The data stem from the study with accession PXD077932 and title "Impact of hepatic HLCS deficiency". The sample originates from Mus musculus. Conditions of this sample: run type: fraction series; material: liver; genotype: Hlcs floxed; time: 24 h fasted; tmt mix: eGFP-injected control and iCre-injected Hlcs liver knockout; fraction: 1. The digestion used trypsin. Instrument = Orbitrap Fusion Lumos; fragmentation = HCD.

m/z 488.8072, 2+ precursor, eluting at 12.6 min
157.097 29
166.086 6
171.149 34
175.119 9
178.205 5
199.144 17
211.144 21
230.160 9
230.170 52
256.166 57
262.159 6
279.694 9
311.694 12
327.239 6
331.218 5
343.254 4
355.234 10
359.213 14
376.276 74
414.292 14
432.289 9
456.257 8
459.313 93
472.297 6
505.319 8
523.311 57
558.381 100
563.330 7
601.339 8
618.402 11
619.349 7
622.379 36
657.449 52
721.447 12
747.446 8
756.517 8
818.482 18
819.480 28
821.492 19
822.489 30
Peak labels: 157.097 (b2); 230.170 (whole tag); 256.166 (b3); 327.239 (a4); 355.234 (b4); 376.276 (y1); 459.313 (y2-CH4SO); 523.311 (y2); 558.381 (y3-CH4SO); 601.339 (b6); 622.379 (y3); 657.449 (y4-CH4SO); 721.447 (y4); 756.517 (y5-CH4SO)
Matches: {"GVVVVM(ox)K(tmt)": "99%"}
PTMs: oxidation on M6 and a TMT 6/10/11-plex tag on K7
Elemental formula: C41[13C]4H82N9[15N]O11S
Share of listed intensity explained: 65%
Bond coverage: 5 of 6
Source protein: Large ribosomal subunit protein eL28 (Rpl28, P41105)
Protein positions: 59-65